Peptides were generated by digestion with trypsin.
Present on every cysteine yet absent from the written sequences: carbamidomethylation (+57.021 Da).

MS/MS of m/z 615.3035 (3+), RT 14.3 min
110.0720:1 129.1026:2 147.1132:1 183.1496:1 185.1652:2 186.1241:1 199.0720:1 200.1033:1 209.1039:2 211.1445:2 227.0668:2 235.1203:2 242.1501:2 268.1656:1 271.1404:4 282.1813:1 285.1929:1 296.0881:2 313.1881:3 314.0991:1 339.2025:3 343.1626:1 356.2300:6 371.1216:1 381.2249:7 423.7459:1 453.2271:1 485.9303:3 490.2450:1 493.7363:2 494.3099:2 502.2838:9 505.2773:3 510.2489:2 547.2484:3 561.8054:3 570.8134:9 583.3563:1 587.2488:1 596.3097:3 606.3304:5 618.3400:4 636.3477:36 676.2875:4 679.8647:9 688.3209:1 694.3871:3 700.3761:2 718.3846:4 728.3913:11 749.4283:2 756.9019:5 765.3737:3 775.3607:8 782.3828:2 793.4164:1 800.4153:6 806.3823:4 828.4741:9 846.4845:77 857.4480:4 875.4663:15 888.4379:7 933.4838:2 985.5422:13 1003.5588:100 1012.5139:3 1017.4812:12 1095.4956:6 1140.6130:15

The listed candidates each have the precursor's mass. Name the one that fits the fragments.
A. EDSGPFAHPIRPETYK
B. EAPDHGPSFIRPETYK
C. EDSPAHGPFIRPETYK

Option A, EDSGPFAHPIRPETYK.

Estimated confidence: secure
Fragment matches:
immonium H	110.0720
y1-H2O	129.1026
y1	147.1132
internal PI-CO	183.1496
internal AH	209.1039
internal PI	211.1445
b2-H2O	227.0668
internal HP	235.1203
b3-H2O	314.0991
b4-H2O	371.1216
internal PFAH	453.2271
y8^2	502.2838
y9-H2O^2	561.8054
y9^2	570.8134
y10^2	606.3304
y11^2	679.8647
internal PIRPET	694.3871
y12^2	728.3913
y13^2	756.9019
y6	793.4164
y14^2	800.4153
y8-H2O	985.5422
y8	1003.5588
y9	1140.6130
Apparently also in the isolation window: NVELVEGEEGR [z=2] - b3 343.1626, y5 547.2484, y6 676.2875, y7 775.3607, y8 888.4379, y9 1017.4812